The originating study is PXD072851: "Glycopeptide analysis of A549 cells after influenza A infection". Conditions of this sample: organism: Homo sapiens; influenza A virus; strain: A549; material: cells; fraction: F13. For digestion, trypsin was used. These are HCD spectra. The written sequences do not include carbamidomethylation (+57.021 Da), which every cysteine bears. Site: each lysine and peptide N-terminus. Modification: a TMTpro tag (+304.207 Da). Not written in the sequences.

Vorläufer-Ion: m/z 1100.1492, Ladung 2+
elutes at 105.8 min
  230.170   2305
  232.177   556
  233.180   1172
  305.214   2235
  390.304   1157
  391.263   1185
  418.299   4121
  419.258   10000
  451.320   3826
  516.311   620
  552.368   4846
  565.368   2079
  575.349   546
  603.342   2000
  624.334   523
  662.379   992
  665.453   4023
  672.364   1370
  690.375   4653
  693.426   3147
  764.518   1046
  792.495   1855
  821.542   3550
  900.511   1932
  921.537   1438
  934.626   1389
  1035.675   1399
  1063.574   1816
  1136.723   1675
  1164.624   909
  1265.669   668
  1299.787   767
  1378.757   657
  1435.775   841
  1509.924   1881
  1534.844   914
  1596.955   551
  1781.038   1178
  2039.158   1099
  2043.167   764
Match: NPSSPLYTTLGVITK
Match confidence: 99%
Mods: only the fixed ones; Elemental formula: C88[13C]14H169N19[15N]4O29; Precursor mass error: +1.4 ppm; Bond coverage: 13 of 14; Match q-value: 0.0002; Source protein: Ribosome biogenesis protein NSA2 homolog (NSA2, O95478); Observed mass: 2198.284 Da; Order taken from the database: P5-L6
Matched peaks: 305.214 = cleaved tag, 391.263 = a1, 419.258 = b1, 451.320 = y1, 516.311 = b2, 552.368 = y2, 575.349 = a3, 603.342 = b3, 662.379 = a4, 665.453 = y3, 672.364 = b4-H2O, 690.375 = b4, 764.518 = y4, 821.542 = y5, 900.511 = b6, 934.626 = y6, 1035.675 = y7, 1063.574 = b7, 1136.723 = y8, 1164.624 = b8, 1265.669 = b9, 1299.787 = y9, 1378.757 = b10, 1435.775 = b11, 1509.924 = y11, 1534.844 = b12, 1596.955 = y12, 1781.038 = y14